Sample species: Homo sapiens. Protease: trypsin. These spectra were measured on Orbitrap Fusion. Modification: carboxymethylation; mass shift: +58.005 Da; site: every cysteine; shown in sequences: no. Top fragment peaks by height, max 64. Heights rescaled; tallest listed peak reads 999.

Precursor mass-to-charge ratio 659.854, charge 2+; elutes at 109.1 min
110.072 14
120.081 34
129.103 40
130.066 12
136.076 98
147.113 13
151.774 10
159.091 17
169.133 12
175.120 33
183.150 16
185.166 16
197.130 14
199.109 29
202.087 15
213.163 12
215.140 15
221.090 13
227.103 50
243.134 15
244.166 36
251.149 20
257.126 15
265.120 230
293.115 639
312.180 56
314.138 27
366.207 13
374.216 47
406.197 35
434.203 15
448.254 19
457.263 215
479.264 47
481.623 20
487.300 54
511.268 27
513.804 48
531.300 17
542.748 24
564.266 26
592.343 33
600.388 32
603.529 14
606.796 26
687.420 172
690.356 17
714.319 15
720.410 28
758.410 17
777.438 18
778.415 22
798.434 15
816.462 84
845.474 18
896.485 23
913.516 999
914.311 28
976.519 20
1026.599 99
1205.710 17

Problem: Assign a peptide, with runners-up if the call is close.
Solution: YEIPESLLAQR [almost certain]

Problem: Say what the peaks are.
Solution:
- y8, 913.516
- b2, 293.115
- a2, 265.120
- y8++, 457.263
- y6, 687.420
- y9, 1026.599
- imm. Y, 136.076
- y7, 816.462
- y4, 487.300
- int. PE, 227.103
- y9++, 513.804
- y3, 374.216
- b3, 406.197
- y1, 175.120
- y5, 600.388
- int. PE-CO, 199.109
- int. PES, 314.138
- y8-NH3, 896.485
- y8-H2O++, 448.254
- int. EI-CO, 215.140
- int. EI, 243.134

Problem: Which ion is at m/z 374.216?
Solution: m/z 374.216 is labelled y3, which refers to the last 3 residues (AQR), charge 1+.

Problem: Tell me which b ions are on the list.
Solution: b2 and b3.

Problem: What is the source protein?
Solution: Synaptotagmin-like protein 4 (SYTL4, Q96C24), residues 430 to 440.

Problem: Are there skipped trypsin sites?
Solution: Zero missed sites.